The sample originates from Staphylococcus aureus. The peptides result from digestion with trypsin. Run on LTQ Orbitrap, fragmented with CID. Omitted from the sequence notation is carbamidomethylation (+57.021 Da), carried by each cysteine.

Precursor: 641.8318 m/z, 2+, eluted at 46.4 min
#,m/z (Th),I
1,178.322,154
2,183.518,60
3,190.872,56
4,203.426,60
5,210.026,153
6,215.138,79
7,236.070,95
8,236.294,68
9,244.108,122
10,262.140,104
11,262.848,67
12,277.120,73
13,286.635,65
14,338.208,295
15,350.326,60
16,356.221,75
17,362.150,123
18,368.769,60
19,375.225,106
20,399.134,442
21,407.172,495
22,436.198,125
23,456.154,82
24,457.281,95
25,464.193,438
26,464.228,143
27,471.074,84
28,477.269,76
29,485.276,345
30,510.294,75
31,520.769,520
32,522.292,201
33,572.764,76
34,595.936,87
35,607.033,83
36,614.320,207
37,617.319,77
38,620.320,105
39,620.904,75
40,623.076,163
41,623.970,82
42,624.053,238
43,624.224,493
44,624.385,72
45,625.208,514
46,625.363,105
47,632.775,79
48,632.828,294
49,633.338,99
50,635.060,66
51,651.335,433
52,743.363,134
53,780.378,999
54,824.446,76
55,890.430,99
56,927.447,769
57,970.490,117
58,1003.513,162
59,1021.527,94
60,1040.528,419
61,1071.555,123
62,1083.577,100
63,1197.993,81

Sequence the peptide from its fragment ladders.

The precursor's neutral mass is 1281.649 Da, given m/z 641.8318 and charge 2+.

y ions: C-terminus first, starting mass water plus a proton (19.018):
y2 262.140: +243.122 = a gap that could be D + K, or R + S
y3 375.225: +113.085 = L/I
y4 522.292: +147.067 = F
y5 651.335: +129.043 = E
y6 780.378: +129.043 = E
y7 927.447: +147.069 = F
y8 1040.528: +113.081 = L/I
Step from the final y ion to the whole peptide (MH+): 242.13 = a gap that could be E + L/I, or K + N

b series read N-terminus first; origin at a proton (1.007):
b ion 356.221: +355.214 = a stretch of undetermined residues
b ion 1021.527: +665.306 = a stretch of undetermined residues
Delta (MH+ - H2O - last b): 243.12 = a gap that could be D + K, or G + W, or R + S

So far the sequence reads (242.13 Da)LFEEFL(243.122 Da), with masses in place of the unread parts. L = Leu or Ile.

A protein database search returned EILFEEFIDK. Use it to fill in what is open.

242.13: EI, 242.127 by calculation
243.122: DK, 243.122 by calculation
Whole peptide: calculated 1281.649 Da, measured 1281.649.

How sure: very strong, 99%
Assignments:
| m/z | ion |
|---|---|
| 262.140 | y2 |
| 375.225 | y3 |
| 522.292 | y4 |
| 651.335 | y5 |
| 780.378 | y6 |
| 927.447 | y7 |
| 464.228 | y7++ |
| 1040.528 | y8 |
| 520.769 | y8++ |
| 356.221 | b3 |
| 1021.527 | b8 |
| 338.208 | b3-H2O |
| 485.276 | b4-H2O |
| 614.320 | b5-H2O |
| 743.363 | b6-H2O |
| 890.430 | b7-H2O |
| 1003.513 | b8-H2O |
| 215.138 | a2 |
| 632.828 | prec-H2O++ |
| 277.120 | int(FE) |